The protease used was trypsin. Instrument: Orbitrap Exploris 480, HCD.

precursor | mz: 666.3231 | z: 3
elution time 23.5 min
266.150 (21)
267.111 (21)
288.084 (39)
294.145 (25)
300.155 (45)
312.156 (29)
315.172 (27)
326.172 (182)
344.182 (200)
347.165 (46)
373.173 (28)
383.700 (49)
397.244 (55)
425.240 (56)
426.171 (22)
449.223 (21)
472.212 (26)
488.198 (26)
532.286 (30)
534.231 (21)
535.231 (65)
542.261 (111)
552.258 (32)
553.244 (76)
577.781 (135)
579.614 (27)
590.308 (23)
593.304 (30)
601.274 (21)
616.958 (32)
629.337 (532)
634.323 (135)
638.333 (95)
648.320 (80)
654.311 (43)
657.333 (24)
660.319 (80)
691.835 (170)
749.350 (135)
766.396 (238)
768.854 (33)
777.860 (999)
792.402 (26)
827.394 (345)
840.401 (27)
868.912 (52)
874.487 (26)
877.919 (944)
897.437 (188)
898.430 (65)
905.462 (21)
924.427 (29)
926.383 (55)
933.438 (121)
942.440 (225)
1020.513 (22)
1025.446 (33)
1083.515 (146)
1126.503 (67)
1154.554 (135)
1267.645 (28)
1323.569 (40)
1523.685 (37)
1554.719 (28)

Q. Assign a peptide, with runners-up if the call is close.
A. IETVGDDIAWMHPGKDGR
Posterior probability: 99%

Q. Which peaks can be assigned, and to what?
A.
347.165 y3
532.286 y5
629.337 y6
315.172 y6 2+
766.396 y7
383.700 y7 2+
897.437 y8
449.223 y8 2+
1083.515 y9
542.261 y9 2+
1154.554 y10
577.781 y10 2+
1267.645 y11
634.323 y11 2+
691.835 y12 2+
749.350 y13 2+
1554.719 y14
777.860 y14 2+
827.394 y15 2+
877.919 y16 2+
942.440 y17 2+
344.182 b3
768.854 y14-H2O 2+
868.912 y16-H2O 2+
933.438 y17-H2O 2+
326.172 b3-H2O
425.240 b4-H2O
660.319 prec-H2O 3+
288.084 internal GDD
300.155 internal DIA
373.173 internal TVGD

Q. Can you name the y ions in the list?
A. y3, y5, y6, y7, y8, y9, y10, y11, y12, y13, y14, y15, y16 and y17.

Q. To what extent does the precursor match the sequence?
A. Theoretical m/z 666.3230; mass error +0.1 ppm.